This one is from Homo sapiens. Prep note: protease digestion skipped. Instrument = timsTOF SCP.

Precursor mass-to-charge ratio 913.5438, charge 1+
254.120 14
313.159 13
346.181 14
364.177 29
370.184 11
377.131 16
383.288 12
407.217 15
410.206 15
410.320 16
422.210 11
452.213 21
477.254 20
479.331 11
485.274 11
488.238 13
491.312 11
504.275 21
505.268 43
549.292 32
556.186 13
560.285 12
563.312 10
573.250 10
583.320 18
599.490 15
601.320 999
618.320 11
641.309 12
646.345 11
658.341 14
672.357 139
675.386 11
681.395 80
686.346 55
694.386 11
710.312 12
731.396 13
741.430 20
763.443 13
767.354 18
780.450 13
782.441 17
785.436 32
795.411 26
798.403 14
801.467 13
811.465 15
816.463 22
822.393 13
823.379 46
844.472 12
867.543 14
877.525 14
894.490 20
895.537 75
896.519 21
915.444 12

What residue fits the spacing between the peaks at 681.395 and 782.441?
Difference 101.046, in line with threonine (T) (residue mass 101.048).

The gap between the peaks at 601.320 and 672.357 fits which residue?
The interval measures 71.037 and matches alanine (A), residue mass 71.037.

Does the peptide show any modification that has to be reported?
No modification to report.

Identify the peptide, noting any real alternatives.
{"KLAPPSSTL": "99%"}

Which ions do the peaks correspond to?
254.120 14 unknown
313.159 13 unknown
346.181 14 unknown
364.177 29 unknown
370.184 11 unknown
377.131 16 unknown
383.288 12 unknown
407.217 15 y4
410.206 15 unknown
410.320 16 unknown
422.210 11 unknown
452.213 21 unknown
477.254 20 unknown
479.331 11 unknown
485.274 11 unknown
488.238 13 unknown
491.312 11 unknown
504.275 21 unknown
505.268 43 unknown
549.292 32 unknown
556.186 13 unknown
560.285 12 unknown
563.312 10 unknown
573.250 10 unknown
583.320 18 unknown
599.490 15 unknown
601.320 999 y6
618.320 11 unknown
641.309 12 unknown
646.345 11 unknown
658.341 14 unknown
672.357 139 y7
675.386 11 unknown
681.395 80 b7
686.346 55 unknown
694.386 11 unknown
710.312 12 unknown
731.396 13 unknown
741.430 20 unknown
763.443 13 unknown
767.354 18 unknown
780.450 13 unknown
782.441 17 b8
785.436 32 y8
795.411 26 unknown
798.403 14 unknown
801.467 13 unknown
811.465 15 unknown
816.463 22 unknown
822.393 13 unknown
823.379 46 unknown
844.472 12 unknown
867.543 14 unknown
877.525 14 unknown
894.490 20 unknown
895.537 75 unknown
896.519 21 precursor-NH3
915.444 12 unknown

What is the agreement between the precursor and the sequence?
Taking 913.5353 as the calculated m/z, the error equals +9.3 ppm.

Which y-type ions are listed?
y4, y6, y7 and y8.

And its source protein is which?
KAT8 regulatory NSL complex subunit 1 (KANSL1, Q7Z3B3), residues 21 to 29.

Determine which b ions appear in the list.
b7 and b8.